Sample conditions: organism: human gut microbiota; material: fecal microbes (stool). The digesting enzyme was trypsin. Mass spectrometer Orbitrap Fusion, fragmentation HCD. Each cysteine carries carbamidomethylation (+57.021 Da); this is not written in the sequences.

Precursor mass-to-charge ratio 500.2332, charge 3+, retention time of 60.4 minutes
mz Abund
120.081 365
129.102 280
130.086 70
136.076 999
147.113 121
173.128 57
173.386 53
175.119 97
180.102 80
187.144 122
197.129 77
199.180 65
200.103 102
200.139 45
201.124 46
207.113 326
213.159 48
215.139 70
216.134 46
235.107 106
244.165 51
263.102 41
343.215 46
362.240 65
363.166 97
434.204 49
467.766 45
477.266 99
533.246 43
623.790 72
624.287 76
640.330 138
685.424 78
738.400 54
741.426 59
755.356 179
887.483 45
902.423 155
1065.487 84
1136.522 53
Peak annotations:
120.081	F immonium
129.102	y1-H2O
130.086	y1-NH3
136.076	Y immonium
147.113	y1
200.103	internal AQ
207.113	a2
216.134	internal SK
235.107	b2
263.102	internal FD
362.240	y3
363.166	b3
434.204	b4
477.266	y4
533.246	y8^2
623.790	y10-H2O^2
624.287	y10-NH3^2
640.330	y5
755.356	y6
902.423	y7
1065.487	y8
1136.522	y9
Candidates:
1. YAQAYFDYDSKK 99%
Calculated mass: 1497.6776 Da | Precursor mass error: +0.1 ppm | Bonds covered: 9 of 11